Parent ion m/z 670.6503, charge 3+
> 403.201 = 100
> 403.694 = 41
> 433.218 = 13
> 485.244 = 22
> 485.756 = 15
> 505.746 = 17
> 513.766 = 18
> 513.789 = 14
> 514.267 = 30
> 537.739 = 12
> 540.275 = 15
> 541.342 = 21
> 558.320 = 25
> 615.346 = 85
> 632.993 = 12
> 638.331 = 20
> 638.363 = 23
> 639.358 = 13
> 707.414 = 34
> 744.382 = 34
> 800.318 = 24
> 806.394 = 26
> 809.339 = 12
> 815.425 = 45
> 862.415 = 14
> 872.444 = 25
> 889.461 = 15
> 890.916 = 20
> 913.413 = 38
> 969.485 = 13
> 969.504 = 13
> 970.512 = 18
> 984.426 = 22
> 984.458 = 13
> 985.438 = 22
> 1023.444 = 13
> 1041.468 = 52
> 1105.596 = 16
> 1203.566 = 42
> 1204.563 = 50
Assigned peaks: 558.320 -> y5+; 615.346 -> y6+ +G; 744.382 -> y7+ +E; 815.425 -> y8+ +A; 872.444 -> y9+ +G; 969.504 -> y10+ +P; 513.766 -> y11++ +G; 800.318 -> b6+; 913.413 -> b7+ +L; 984.458 -> b8+ +A; 1041.468 -> b9+ +G; 540.275 -> y12-H2O++; 1023.444 -> b9-H2O+
Rank 1: KFS[Phospho]LDELAGPGAEGPSNLK (99%)
Modified residues: phosphorylation on S3; Formula: C85H137N22O32P; Calculated monoisotopic mass: 2008.9507 Da; Explained intensity: 38%; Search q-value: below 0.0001; Protein match: E3 ubiquitin-protein ligase RNF8 (RNF8, O76064); Protein's organism: Homo sapiens; Residues the ladder does not order: K1-E6, P15-K19

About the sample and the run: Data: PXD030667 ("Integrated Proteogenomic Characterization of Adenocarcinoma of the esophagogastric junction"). The sample was sourced from Homo sapiens. Enzyme: trypsin. Spectra from autoflex.